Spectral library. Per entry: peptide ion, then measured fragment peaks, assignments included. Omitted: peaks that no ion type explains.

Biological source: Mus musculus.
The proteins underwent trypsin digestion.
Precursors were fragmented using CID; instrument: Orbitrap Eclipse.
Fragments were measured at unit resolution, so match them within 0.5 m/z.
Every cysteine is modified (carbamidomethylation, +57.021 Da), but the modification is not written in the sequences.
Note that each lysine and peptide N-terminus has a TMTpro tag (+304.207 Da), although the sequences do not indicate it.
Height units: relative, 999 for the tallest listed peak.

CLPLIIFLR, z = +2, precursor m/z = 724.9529
435.4 93 y3
465.3 503 b1
548.4 129 y4
716.0 258 parent-18^2
788.6 523 b4
789.5 77 b4 isotope
871.8 999 y7
901.7 600 b5
984.8 603 y8
1014.7 577 b6
1161.8 299 b7
1274.9 292 b8
1275.8 78 b8 isotope
Match confidence: firm

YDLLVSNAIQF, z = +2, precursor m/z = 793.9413
294.2 214 y2
679.4 298 y6
680.4 67 y6 isotope
696.6 133 b3
697.8 79 b3 isotope
778.6 168 y7
781.7 53 a4
784.9 104 parent-18^2
908.7 537 b5
995.8 101 b6
1109.7 44 b7
1180.8 232 b8
1293.9 999 b9
Match confidence: firm

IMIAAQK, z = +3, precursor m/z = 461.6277
290.3 320 y2^2
325.9 195 y3^2
361.4 96 y4^2
367.4 999 b4^2
403.0 990 b5^2
451.4 804 y1
452.5 119 y1 isotope
549.5 69 b2
579.7 482 y2
633.5 48 y3-17
650.5 82 y3
662.6 284 b3
663.8 27 b3 isotope
733.6 482 b4
734.6 85 b4 isotope
804.6 178 b5
805.7 44 b5 isotope
Match confidence: firm

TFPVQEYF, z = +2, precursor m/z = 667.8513
329.3 242 y2
458.3 74 y3
553.4 392 b2
659.1 117 parent-18^2
749.6 309 b4
782.4 297 y6
783.3 43 y6 isotope
877.7 289 b5
929.6 48 y7
1006.8 999 b6
Match confidence: firm